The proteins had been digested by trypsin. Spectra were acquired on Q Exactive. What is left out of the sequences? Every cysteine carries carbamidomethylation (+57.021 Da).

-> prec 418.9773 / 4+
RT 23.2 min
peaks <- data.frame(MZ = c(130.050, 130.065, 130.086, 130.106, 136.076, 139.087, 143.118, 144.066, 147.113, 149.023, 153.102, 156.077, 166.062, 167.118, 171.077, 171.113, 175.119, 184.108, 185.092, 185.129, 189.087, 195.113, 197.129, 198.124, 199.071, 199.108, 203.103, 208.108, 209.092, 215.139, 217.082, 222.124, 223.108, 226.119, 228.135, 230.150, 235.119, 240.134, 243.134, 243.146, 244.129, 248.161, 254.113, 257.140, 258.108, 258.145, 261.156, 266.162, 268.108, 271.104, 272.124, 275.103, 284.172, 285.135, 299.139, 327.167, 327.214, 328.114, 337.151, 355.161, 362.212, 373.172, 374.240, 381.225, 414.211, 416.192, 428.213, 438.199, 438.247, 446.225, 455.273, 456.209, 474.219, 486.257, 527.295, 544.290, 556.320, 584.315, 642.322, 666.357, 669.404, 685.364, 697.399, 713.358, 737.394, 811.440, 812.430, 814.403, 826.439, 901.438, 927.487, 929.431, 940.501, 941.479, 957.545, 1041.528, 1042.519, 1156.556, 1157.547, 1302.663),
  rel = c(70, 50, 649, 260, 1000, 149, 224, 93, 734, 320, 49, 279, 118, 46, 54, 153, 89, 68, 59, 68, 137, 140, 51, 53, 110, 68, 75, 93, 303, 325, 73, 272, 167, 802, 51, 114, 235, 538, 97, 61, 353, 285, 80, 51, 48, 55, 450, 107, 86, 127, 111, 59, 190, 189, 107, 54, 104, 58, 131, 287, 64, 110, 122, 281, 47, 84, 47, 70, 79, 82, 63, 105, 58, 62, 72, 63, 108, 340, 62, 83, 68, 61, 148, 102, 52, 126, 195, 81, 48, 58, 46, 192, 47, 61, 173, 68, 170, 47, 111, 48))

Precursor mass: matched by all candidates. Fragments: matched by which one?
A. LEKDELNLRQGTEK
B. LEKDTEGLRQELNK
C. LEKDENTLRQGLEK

Answer: B
The number of matched b and y ions is 5 for A, 7 for B and 4 for C.

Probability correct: 99%
Assignments: y1-NH3 = 130.086, y1 = 147.113, a2 = 215.139, b4-NH3²⁺ = 235.119, b2 = 243.134, y2-H2O = 243.146, y2-NH3 = 244.129, y2 = 261.156, int. GLR = 327.214, int. EKD-H2O = 355.161, int. EKD = 373.172, y3 = 374.240, int. RQE = 414.211, int. GLRQ = 455.273, int. EKDT = 474.219, b4 = 486.257, int. LRQE = 527.295, y8 = 957.545, y11 = 1302.663